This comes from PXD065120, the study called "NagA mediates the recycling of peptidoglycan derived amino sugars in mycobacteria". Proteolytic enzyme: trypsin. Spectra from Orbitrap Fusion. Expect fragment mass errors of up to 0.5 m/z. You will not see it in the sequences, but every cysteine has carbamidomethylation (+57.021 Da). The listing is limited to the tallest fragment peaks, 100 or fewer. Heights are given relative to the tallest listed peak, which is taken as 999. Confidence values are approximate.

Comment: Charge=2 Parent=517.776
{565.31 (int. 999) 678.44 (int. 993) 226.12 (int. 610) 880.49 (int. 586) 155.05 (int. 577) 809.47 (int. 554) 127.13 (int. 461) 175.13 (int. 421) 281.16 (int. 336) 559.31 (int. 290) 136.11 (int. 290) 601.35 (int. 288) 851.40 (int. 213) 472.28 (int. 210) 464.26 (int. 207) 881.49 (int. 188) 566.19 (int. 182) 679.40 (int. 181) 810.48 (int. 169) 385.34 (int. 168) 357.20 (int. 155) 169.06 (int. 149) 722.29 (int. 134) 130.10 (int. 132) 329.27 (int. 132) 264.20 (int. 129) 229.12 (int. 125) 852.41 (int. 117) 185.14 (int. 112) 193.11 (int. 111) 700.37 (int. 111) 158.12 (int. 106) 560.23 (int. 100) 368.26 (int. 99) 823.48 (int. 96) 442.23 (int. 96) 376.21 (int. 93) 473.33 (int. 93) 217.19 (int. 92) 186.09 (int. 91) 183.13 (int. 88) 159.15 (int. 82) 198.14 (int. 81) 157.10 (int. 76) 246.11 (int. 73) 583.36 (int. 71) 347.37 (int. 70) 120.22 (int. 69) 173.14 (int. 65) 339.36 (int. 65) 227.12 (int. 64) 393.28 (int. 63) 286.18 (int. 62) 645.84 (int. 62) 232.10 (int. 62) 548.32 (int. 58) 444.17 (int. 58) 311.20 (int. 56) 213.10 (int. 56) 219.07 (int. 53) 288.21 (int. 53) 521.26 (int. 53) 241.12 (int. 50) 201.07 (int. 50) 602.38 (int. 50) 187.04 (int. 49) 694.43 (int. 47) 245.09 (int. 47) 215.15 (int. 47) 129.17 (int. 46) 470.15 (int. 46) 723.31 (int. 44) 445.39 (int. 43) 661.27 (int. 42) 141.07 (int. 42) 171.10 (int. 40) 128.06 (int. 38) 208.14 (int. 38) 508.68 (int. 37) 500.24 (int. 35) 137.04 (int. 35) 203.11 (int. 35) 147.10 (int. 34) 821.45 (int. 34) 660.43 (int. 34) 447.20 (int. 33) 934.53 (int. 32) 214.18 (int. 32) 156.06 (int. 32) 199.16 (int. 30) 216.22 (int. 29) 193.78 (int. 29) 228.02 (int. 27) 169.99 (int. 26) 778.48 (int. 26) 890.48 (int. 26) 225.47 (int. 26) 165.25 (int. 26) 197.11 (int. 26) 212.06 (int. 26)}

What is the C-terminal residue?
Arginine, i.e. R.

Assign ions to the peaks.
* 175.13 = y1
* 246.11 = y2
* 393.28 = y3
* 464.26 = y4
* 565.31 = y5
* 678.44 = y6
* 809.47 = y7
* 880.49 = y8
* 155.05 = b2
* 226.12 = b3
* 357.20 = b4
* 470.15 = b5
* 157.10 = y1-H2O
* 158.12 = y1-NH3
* 229.12 = y2-NH3
* 376.21 = y3-NH3
* 447.20 = y4-NH3
* 548.32 = y5-NH3
* 660.43 = y6-H2O
* 208.14 = b3-H2O
* 127.13 = a2
* 198.14 = a3
* 329.27 = a4
* 442.23 = a5
* 120.22 = imm. F
* 566.19 = y5 13C
* 679.40 = y6 13C
* 810.48 = y7 13C
* 881.49 = y8 13C

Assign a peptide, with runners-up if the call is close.
GPAMITAFAR (99%)